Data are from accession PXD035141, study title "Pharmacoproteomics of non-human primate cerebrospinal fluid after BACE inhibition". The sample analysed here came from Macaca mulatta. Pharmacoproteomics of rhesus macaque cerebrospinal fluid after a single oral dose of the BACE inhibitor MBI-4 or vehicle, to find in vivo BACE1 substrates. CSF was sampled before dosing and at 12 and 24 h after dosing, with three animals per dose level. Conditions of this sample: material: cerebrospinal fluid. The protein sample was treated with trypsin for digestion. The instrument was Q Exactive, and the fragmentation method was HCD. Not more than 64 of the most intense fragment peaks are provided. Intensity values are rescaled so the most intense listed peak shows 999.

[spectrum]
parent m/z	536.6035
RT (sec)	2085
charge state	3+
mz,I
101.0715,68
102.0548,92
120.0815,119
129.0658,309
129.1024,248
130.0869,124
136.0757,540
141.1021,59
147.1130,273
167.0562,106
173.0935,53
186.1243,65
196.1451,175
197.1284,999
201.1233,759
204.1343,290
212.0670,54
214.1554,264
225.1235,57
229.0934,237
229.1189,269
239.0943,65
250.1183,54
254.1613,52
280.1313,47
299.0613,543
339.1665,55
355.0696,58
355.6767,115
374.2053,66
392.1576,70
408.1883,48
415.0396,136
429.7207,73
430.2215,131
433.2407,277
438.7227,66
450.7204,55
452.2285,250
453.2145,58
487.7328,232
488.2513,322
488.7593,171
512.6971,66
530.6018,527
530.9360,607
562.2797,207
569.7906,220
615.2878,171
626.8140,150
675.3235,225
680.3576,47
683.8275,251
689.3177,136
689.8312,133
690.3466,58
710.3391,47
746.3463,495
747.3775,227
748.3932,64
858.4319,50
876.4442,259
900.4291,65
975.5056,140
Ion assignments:
mz,ion
147.1130,y1
204.1343,y2
433.2407,y4
562.2797,y5
374.2053,y6^2
876.4442,y7
438.7227,y7^2
975.5056,y8
488.2513,y8^2
569.7906,y9^2
626.8140,y10^2
683.8275,y11^2
129.1024,y1-H2O
130.0869,y1-NH3
186.1243,y2-H2O
858.4319,y7-H2O
429.7207,y7-H2O^2
675.3235,y11-NH3^2
225.1235,b2-NH3
339.1665,b3-NH3
452.2285,b4-H2O
453.2145,b4-NH3
615.2878,b5-H2O
101.0715,a1
214.1554,a2
530.6018,precursor-H2O^3
530.9360,precursor-NH3^3
201.1233,int. VE-CO
229.0934,int. NN
229.1189,int. VE
392.1576,int. NNY
102.0548,imm(E)
136.0757,imm(Y)
Assignment: QINNYVEK[Carbamidomethyl]ETQGK (85%); else other (15%)
Mods: carbamidomethylation on K8
Formula: C68H110N20O25
Calculated monoisotopic mass: 1606.7951 Da
Precursor neutral mass: 1606.789 Da
Residues the ladder does not order: Q1-I2, T10-Q11